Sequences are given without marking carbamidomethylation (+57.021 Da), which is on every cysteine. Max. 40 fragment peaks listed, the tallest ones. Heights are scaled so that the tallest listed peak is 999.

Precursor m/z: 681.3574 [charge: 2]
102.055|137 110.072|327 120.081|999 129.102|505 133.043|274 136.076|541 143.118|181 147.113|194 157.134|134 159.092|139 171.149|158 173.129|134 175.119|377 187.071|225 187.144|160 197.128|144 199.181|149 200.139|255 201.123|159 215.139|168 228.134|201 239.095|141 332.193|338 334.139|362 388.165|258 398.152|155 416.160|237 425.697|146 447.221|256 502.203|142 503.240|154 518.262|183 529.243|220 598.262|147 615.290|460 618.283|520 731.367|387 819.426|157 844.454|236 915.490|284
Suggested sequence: GEFLAILGNN(+0.98)GAGK (0.85) / GEFLAILGN(+0.98)NGAGK (0.10)
Share of listed intensity explained: 45%
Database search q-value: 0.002
Residues whose order the peaks leave open: G1-E2, G8-N9, G11-G13
Labelled peaks, taking the likeliest candidate:
120.08	immonium F
618.28	y7
129.10	y1-18
731.37	y8
334.14	b3
332.19	y4
915.49	b9
447.22	b4
844.45	y9
187.07	b2
147.11	y1
518.26	b5
102.06	immonium E

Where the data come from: The sample material stems from Moorella thermoacetica ATCC 39073. Experimental condition: strain: ATCC 39073; material: spores; treatment: sporulation at 55 °C; medium: meat liver agar; extract: total spore protein extract. Digested with trypsin. The instrument in this experiment was Exactive Plus; ions were fragmented by HCD.